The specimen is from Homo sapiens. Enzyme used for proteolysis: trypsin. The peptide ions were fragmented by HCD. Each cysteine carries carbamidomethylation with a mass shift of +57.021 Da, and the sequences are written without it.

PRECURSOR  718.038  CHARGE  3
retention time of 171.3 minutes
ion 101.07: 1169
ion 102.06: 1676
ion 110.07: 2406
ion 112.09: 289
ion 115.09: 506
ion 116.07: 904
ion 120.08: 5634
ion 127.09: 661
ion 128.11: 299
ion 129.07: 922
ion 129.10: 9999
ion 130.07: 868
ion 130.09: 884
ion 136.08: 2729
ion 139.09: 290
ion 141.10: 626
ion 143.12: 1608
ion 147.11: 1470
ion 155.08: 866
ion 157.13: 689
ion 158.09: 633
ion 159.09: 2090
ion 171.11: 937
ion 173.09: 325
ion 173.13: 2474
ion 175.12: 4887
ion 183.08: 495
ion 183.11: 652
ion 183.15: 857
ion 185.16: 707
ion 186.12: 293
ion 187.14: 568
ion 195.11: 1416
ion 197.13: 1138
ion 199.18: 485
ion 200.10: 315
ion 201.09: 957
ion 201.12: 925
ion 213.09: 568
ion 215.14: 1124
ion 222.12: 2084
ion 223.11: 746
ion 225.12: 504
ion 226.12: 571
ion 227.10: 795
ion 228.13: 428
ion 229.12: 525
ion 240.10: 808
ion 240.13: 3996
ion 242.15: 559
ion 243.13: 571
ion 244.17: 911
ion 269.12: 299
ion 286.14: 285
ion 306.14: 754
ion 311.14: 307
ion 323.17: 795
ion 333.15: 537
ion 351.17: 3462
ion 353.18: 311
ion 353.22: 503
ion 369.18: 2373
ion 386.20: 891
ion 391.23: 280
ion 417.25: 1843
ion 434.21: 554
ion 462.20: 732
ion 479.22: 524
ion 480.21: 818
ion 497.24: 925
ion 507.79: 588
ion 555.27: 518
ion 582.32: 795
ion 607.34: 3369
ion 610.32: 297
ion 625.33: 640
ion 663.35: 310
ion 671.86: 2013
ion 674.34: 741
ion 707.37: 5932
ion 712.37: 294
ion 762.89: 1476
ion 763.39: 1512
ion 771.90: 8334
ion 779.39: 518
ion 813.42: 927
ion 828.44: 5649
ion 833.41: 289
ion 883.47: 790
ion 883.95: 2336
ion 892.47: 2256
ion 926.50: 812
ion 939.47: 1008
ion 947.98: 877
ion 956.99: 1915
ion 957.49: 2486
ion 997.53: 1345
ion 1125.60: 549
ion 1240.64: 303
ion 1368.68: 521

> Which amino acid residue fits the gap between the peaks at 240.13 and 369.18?
Delta = 129.05; match: glutamate (E) (residue mass 129.04).

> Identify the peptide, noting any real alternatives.
(-17.03)-QKEQLEAEAQALRQELER [confident]

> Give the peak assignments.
{"101.07": "imm(Q)", "102.06": "imm(E)", "112.09": "imm(R-NH3)", "158.09": "y(1)-NH3", "173.09": "internal EA-CO", "175.12": "y(1)", "183.08": "internal EA-H2O", "200.10": "internal AQ", "201.09": "internal EA", "215.14": "internal LE-CO", "222.12": "b(2)-H2O", "223.11": "b(2)-NH3", "225.12": "internal LE-H2O", "240.13": "b(2)", "242.15": "internal QL", "243.13": "internal LE", "351.17": "b(3)-H2O", "369.18": "b(3)", "386.20": "internal KEQ", "417.25": "y(3)", "479.22": "b(4)-H2O", "480.21": "b(4)-NH3", "497.24": "b(4)", "507.79": "y(8)++", "582.32": "a(5)", "607.34": "y(10)++", "610.32": "b(5)", "671.86": "y(11)++", "674.34": "y(5)", "707.37": "y(12)++", "712.37": "precursor-NH3+++", "762.89": "y(13)-H2O++", "763.39": "y(13)-H2O++ isotope", "771.90": "y(13)++", "813.42": "y(6)-NH3", "828.44": "y(14)++", "883.47": "y(15)-H2O++", "883.95": "y(15)-NH3++", "892.47": "y(15)++", "926.50": "y(7)-NH3", "947.98": "y(16)-H2O++", "956.99": "y(16)++", "957.49": "y(16)++ isotope", "997.53": "y(8)-NH3", "1125.60": "y(9)-NH3"}

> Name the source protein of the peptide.
Pre-B-cell leukemia transcription factor-interacting protein 1 (PBXIP1, Q96AQ6), residues 383 to 400.

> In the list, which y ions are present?
y1, y3, y5, y8, y10, y11, y12, y13, y14, y15 and y16.